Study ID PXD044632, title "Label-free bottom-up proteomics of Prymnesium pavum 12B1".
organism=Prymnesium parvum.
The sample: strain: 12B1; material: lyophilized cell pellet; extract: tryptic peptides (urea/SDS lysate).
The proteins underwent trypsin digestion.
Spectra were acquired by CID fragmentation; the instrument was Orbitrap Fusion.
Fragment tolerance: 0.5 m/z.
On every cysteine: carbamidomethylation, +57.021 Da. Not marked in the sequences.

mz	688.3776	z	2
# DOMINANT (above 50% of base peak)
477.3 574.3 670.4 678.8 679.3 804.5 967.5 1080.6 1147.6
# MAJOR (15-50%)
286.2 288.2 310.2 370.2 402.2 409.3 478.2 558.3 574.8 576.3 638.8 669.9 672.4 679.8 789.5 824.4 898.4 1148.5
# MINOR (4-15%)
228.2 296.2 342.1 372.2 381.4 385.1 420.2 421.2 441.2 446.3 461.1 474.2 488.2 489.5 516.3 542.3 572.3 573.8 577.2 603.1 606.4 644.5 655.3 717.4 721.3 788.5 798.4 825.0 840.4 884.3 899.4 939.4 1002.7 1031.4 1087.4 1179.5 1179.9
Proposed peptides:
#1 VPVIYSENSIVR - 99%
Molecular formula: C62H102N16O19; Monoisotopic mass: 1374.7507 Da; Error: -7.3 ppm; Backbone bonds with an ion: 8 of 11; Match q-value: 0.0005; Source protein: Polycystin cation channel PKD1/PKD2 domain-containing protein (AB1Y20_019023, A0AB34JPU6); Protein positions: 262-273; Protein's organism: Prymnesium parvum; Precursor neutral mass: 1374.741 Da; Residues the ladder does not order: S9-R12
Annotated peaks:
296.2 b3
370.2 y3-NH3
381.4 a4
409.3 b4
474.2 y4
572.3 b5
638.8 y11++
679.3 parent-H2O++
717.4 y6
788.5 b7
804.5 y7
967.5 y8
1080.6 y9
1179.5 y10